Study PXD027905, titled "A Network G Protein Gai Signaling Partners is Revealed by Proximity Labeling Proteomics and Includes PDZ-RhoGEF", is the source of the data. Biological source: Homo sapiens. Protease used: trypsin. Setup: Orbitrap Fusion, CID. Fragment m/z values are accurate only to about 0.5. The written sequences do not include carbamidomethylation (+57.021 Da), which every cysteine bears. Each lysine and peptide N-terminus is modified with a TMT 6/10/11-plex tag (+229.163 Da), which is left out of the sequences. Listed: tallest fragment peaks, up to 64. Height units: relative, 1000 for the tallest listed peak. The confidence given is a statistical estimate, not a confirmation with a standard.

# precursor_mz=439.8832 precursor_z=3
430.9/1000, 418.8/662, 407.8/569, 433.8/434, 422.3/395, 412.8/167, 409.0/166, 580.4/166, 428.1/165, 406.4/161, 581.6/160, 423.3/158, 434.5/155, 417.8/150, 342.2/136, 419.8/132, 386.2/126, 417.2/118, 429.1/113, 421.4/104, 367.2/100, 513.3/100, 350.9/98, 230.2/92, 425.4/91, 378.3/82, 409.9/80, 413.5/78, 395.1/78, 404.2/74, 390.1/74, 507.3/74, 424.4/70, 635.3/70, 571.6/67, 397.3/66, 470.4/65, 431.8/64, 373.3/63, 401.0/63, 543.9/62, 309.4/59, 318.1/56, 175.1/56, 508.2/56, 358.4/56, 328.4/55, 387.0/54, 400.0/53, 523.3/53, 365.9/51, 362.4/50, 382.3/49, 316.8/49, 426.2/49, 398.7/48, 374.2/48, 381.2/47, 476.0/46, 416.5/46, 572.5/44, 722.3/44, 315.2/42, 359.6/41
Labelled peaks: y1 +R (175.1) | y4 +QM(ox)G (507.3) | y5 +Q (635.3) | y6(2+) +Q (382.3) | b1 +H (367.2) | b4(2+) +MGQ (342.2) | b5(2+) +Q (406.4) | precursor-18(3+) (433.8)
ID: HMGQQQM(ox)GR, 99%
Mods: oxidation on M7
Monoisotopic mass: 1316.6281 Da
Precursor mass error: -0.2 ppm
Bonds covered: 5 of 8
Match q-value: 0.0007
Protein's organism: Homo sapiens
Precursor neutral mass: 1316.628 Da